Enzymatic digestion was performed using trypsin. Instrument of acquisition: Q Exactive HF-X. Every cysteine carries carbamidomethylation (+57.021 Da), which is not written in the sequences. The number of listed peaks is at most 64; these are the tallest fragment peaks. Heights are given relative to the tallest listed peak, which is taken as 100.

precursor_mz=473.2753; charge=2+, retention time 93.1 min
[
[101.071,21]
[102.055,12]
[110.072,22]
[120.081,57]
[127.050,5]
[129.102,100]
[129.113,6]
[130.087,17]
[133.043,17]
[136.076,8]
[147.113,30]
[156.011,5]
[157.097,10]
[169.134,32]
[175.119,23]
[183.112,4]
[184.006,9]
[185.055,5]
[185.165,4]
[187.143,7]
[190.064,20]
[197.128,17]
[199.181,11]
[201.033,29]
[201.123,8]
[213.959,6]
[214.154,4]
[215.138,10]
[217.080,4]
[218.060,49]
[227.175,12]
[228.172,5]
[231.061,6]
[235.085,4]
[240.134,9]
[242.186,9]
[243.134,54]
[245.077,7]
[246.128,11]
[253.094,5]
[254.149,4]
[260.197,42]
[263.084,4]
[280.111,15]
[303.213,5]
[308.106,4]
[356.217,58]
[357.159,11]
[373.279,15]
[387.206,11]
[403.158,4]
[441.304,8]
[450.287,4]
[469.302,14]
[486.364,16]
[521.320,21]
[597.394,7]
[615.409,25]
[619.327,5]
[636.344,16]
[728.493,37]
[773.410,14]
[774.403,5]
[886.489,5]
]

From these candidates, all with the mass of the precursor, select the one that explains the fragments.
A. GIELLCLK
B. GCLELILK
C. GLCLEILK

Option B, GCLELILK.

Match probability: 99%
Peak annotations: 102.055 (immonium E); 129.102 (y1-H2O); 130.087 (y1-NH3); 133.043 (immonium C(cam)); 147.113 (y1); 190.064 (a2); 218.060 (b2); 242.186 (y2-H2O); 260.197 (y2); 356.217 (int(LEL)); 373.279 (y3); 469.302 (int(LELI)); 486.364 (y4); 597.394 (y5-H2O); 615.409 (y5); 728.493 (y6)